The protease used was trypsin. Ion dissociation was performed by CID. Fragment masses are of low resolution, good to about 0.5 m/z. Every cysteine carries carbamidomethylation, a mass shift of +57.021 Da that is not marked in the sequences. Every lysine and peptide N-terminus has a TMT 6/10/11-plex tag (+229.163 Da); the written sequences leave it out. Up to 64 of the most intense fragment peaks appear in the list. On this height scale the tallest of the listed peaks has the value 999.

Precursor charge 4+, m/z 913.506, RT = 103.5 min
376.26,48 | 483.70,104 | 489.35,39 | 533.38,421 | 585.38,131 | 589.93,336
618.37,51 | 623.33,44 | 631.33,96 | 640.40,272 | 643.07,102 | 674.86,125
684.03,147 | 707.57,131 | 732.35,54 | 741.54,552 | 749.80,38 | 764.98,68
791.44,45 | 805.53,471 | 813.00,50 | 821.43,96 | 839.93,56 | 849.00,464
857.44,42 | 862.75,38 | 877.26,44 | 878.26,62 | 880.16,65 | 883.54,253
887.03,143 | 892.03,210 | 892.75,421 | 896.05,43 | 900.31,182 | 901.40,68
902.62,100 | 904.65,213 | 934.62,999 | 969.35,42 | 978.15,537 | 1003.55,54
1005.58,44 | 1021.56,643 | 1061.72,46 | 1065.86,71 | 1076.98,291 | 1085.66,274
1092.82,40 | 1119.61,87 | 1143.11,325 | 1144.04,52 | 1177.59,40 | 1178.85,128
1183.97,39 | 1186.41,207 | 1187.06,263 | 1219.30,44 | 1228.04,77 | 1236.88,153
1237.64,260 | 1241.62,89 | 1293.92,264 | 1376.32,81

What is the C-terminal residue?
Lysine (K).

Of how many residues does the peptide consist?
Residues: 29.

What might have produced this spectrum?
RPTPATLVLTSDQSSPEIDEDRIPNSLLK
Est. probability: 99%
Other candidates: none in contention

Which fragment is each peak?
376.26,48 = y1 | 483.70,104 = b7^2 | 489.35,39 = y2 | 533.38,421 = b8^2 | 585.38,131 = y3-NH3 or y8^2 | 589.93,336 = b9^2
618.37,51 = none | 623.33,44 = none | 631.33,96 = none | 640.40,272 = b10^2 | 643.07,102 = y9^2 | 674.86,125 = none
684.03,147 = b11^2 | 707.57,131 = y10^2 | 732.35,54 = none | 741.54,552 = b12^2 | 749.80,38 = none | 764.98,68 = y11^2
791.44,45 = none | 805.53,471 = b13^2 | 813.00,50 = none | 821.43,96 = y12^2 | 839.93,56 = b14-H2O^2 | 849.00,464 = b14^2
857.44,42 = none | 862.75,38 = none | 877.26,44 = none | 878.26,62 = none | 880.16,65 = none | 883.54,253 = y6-NH3 or b15-H2O^2
887.03,143 = none | 892.03,210 = none | 892.75,421 = b15^2 | 896.05,43 = y22^3 | 900.31,182 = none | 901.40,68 = none
902.62,100 = none | 904.65,213 = none | 934.62,999 = y14^2 | 969.35,42 = none | 978.15,537 = y15^2 | 1003.55,54 = none
1005.58,44 = b17^2 | 1021.56,643 = y16^2 | 1061.72,46 = none | 1065.86,71 = b8 | 1076.98,291 = none | 1085.66,274 = y17^2
1092.82,40 = none | 1119.61,87 = b19^2 | 1143.11,325 = y18^2 | 1144.04,52 = none | 1177.59,40 = y19-H2O^2 | 1178.85,128 = b9
1183.97,39 = b20^2 | 1186.41,207 = none | 1187.06,263 = y19^2 | 1219.30,44 = none | 1228.04,77 = none | 1236.88,153 = none
1237.64,260 = none | 1241.62,89 = b21^2 | 1293.92,264 = y21^2 | 1376.32,81 = b23^2

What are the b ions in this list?
b7, b8, b9, b10, b11, b12, b13, b14, b15, b17, b19, b20, b21 and b23.

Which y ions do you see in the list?
y1, y2, y9, y10, y11, y12, y14, y15, y16, y17, y18, y19, y21 and y22.